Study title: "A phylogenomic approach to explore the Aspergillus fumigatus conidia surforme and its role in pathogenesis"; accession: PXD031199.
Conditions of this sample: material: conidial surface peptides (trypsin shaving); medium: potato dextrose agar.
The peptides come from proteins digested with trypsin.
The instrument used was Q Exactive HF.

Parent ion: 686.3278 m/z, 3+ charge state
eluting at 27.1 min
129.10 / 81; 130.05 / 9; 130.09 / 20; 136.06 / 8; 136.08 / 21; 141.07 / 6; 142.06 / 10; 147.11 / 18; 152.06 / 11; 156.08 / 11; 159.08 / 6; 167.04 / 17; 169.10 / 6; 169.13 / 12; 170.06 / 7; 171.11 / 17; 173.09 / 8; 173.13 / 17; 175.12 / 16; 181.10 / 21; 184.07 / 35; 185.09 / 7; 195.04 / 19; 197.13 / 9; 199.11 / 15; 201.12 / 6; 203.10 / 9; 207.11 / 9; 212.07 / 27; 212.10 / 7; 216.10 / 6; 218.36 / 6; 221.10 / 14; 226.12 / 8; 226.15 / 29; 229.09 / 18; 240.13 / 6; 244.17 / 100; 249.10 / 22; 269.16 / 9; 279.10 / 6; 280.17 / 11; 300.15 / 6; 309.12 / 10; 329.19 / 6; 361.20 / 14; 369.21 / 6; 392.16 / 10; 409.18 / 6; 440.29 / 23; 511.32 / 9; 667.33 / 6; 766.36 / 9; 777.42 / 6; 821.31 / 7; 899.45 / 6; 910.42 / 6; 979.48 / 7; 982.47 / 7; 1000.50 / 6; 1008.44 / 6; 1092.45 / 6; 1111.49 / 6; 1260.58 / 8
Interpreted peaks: 147.11 [y1 +K]; 244.17 [y2 +P]; 440.29 [y4 +PV]; 511.32 [y5 +A]; 777.42 [y7 +EH]; 979.48 [y9 +SD]; 1260.58 [y12 +SGH]; 766.36 [y15++ +AEA]; 229.09 [b2 +NN]; 129.10 [y1-H2O]; 130.09 [y1-NH3]; 226.15 [y2-H2O]; 212.07 [b2-NH3]; 309.12 [b3-NH3]; 409.18 [b4-H2O]; 216.10 [internal ASG]; 300.15 [internal VAE]; 369.21 [internal PTVA]
Hits:
#1 NNPTVAEASGHSDEHAPVPK 0.90
Calculated mass: 2055.9610 Da
Explained intensity: 45%
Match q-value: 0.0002